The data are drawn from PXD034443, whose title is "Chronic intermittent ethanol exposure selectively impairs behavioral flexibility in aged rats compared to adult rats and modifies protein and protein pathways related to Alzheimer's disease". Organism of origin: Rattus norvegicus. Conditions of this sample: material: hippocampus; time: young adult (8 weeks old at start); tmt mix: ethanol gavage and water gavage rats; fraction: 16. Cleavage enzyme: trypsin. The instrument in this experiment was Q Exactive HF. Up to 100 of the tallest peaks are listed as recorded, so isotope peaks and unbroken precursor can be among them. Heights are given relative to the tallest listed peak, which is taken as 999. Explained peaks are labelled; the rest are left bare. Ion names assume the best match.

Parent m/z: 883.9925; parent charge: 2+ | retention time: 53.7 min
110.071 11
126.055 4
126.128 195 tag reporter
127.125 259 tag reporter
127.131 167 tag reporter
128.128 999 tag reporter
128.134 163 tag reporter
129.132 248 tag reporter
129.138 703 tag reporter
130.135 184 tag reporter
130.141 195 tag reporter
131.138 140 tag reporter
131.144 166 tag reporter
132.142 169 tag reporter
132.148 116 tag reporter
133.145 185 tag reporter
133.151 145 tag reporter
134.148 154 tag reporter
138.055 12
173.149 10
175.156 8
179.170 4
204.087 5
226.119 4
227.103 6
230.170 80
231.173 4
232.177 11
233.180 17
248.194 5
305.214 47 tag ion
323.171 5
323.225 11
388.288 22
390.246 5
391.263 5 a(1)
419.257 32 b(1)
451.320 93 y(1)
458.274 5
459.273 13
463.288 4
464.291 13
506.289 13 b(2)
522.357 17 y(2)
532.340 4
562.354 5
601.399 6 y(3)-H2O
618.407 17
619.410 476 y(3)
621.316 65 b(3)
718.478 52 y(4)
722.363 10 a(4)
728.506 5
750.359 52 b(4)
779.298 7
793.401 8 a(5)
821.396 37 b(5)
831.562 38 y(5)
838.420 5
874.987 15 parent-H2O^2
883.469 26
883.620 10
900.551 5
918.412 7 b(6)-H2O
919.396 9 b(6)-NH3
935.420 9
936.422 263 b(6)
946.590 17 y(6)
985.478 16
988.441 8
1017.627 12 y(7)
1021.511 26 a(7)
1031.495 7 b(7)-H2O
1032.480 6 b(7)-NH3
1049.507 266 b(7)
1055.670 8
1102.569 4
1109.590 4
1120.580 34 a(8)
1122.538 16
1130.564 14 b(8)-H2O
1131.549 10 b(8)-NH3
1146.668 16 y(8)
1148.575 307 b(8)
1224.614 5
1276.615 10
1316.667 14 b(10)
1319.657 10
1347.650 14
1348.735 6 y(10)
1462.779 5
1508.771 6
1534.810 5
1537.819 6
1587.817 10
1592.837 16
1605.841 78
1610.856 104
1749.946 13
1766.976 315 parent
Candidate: (tmtpro)-NSDEADLVPAK(tmtpro) - 99%
Modified residues: a TMTpro tag on the N-terminus and a TMTpro tag on K11 | Matched intensity: 90% | Backbone bonds with an ion: 10 of 10 | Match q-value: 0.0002 | Taxon: Rattus norvegicus